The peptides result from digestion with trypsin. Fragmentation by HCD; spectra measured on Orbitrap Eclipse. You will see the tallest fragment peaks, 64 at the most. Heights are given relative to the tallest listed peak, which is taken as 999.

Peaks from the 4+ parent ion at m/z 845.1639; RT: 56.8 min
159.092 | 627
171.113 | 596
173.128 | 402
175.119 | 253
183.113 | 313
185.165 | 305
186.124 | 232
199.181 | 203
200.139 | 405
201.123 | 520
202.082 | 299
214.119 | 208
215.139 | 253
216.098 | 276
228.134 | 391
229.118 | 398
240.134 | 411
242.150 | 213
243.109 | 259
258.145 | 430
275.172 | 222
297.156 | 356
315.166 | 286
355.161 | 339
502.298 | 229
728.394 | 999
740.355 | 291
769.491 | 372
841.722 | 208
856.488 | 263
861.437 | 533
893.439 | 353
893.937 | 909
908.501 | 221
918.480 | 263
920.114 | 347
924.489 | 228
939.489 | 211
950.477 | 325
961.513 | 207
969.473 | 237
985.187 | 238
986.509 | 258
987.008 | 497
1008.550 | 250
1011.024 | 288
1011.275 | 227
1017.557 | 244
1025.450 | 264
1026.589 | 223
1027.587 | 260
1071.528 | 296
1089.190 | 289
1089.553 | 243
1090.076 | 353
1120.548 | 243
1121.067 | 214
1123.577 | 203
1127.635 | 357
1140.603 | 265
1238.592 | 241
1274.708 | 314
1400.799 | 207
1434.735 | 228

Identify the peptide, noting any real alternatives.
- LGSSQNWDHIVNQIGM[Oxidation]FC[Carbamidomethyl]FTGLKPEQVQK, 99%

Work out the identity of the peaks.
W immonium at 159.092, b2 at 171.113, b3-H2O at 240.134, b3 at 258.145, y2 at 275.172, internal PEQ at 355.161, y4 at 502.298, y6 at 728.394, b13++ at 740.355, y7 at 856.488, y15-CH4SO++ at 861.437, y15++ at 893.439, b9 at 1025.450, y9 at 1026.589, y9 13C at 1027.587, y19++ at 1120.548, y10 at 1127.635, y11 at 1274.708, y12 at 1434.735

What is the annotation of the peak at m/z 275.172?
For m/z 275.172, the assignment is y2: the last 2 residues (QK), charge 1+.

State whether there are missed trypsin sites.
Missed cleavages: none.

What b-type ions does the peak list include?
b2, b3, b9 and b13.